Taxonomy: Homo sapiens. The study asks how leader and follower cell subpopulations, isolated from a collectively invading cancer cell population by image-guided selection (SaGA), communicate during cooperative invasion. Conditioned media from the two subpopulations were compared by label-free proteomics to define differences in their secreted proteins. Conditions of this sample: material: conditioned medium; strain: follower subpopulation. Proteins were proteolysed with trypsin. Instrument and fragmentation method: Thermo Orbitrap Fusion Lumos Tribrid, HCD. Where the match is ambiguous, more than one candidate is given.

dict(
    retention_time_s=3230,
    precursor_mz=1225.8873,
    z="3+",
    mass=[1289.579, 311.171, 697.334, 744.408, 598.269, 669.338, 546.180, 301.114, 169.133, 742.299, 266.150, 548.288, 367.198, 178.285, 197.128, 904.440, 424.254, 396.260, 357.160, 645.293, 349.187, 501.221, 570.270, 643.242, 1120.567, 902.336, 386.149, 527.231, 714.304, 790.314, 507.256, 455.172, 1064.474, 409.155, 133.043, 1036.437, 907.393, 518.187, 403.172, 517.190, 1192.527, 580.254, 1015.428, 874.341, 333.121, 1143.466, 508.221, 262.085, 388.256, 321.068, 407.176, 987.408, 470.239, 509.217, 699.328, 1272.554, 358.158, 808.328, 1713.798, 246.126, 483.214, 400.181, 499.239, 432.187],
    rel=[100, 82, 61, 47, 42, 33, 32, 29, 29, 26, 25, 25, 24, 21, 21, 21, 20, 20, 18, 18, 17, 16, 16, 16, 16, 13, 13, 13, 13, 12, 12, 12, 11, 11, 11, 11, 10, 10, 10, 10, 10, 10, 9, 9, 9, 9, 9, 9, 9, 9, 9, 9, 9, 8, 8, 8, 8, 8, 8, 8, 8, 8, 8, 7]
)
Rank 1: DGQVTC(cam)FVEAC(cam)PPATC(cam)AVPVNIPGAC(cam)C(cam)PVC(cam)LQK
Est. probability: 0.90
PTMs: carbamidomethylation on C6, carbamidomethylation on C11, carbamidomethylation on C16, carbamidomethylation on C26, carbamidomethylation on C27 and carbamidomethylation on C30; Chemical formula: C154H247N43O49S6; Monoisotopic mass: 3674.6482 Da; Error: -2.2 ppm; Matched intensity: 60%; Bonds covered: 12 of 32; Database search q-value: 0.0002; From protein: Peroxidasin homolog (PXDN, Q92626); Residues: 1441-1473
Ion assignments: 133.04 [Imm-C(cam)], 266.15 [internal PPA], 301.11 [b_3], 311.17 [internal PVN], 333.12 [internal ATC(cam)], 357.16 [internal C(cam)PV], 367.20 [internal PPAT], 386.15 [internal PGAC(cam)], 388.26 [y_3], 400.18 [b_4], 407.18 [internal C(cam)FV], 409.16 [internal TC(cam)F], 424.25 [internal PVNI], 432.19 [internal TC(cam)AV], 470.24 [internal PVC(cam)L], 483.21 [b_5-H2O], 508.22 [internal VTC(cam)F], 517.19 [internal C(cam)C(cam)PV], 527.23 [internal PPATC(cam)], 546.18 [internal PGAC(cam)C(cam)], 548.29 [y_4], 598.27 [internal PPATC(cam)A], 643.24 [b_6-H2O], 645.29 [y_11 2+], 744.41 [y_6], 790.31 [b_7-H2O], 808.33 [b_7], 904.44 [y_7], 907.39 [b_8], 1036.44 [b_9], 1064.47 [y_8], 1192.53 [y_10], 1272.55 [y_11-NH3], 1289.58 [y_11]